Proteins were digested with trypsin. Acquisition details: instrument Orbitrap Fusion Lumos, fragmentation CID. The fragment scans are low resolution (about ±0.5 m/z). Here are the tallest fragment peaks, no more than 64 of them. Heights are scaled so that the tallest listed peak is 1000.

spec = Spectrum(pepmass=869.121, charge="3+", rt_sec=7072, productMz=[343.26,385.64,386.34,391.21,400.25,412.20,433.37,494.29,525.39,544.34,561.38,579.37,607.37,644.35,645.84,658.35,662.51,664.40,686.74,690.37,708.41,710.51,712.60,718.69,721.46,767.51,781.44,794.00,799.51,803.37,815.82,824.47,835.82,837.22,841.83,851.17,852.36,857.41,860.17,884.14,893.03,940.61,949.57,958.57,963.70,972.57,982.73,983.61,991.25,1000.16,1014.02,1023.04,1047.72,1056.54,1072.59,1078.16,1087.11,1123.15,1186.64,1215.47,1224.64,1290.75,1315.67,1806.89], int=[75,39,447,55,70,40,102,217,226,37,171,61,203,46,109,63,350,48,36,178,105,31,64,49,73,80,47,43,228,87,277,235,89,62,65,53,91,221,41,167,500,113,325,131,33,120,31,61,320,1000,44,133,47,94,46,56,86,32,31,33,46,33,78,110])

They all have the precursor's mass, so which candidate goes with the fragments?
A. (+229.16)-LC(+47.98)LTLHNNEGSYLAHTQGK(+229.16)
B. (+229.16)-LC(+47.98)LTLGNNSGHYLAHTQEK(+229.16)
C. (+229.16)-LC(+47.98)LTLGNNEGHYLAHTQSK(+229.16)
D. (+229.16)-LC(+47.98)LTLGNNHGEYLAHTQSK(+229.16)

Candidate A: (+229.16)-LC(+47.98)LTLHNNEGSYLAHTQGK(+229.16). Number of matched b and y ions: 29 for A, 8 for B, 9 for C and 9 for D.

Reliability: 0.90
Peak annotations: 343.26 b1, 400.25 y5(2+), 433.37 y2, 494.29 b2, 544.34 y3-NH3, 561.38 y3, 579.37 a3, 607.37 b3, 644.35 y4-H2O, 645.84 y10(2+), 658.35 b9(2+), 662.51 y4, 686.74 b10(2+), 690.37 b4-H2O, 708.41 b4, 710.51 y11(2+), 721.46 b11-H2O(2+), 767.51 y12(2+), 781.44 y5-H2O, 799.51 y5, 824.47 y13(2+), 884.14 y14-H2O(2+), 893.03 y14(2+), 940.61 b6-H2O or y15-H2O(2+), 949.57 y15(2+), 958.57 b6, 963.70 b15-H2O(2+), 972.57 b15(2+), 983.61 y7, 991.25 y16-H2O(2+), 1000.16 y16(2+), 1014.02 b16-H2O(2+), 1023.04 b16(2+), 1047.72 y17-H2O(2+), 1056.54 y17(2+), 1072.59 b7, 1078.16 b17-H2O(2+), 1087.11 b17(2+), 1123.15 y18-H2O(2+), 1186.64 b8, 1290.75 y10, 1315.67 b9, 1806.89 b14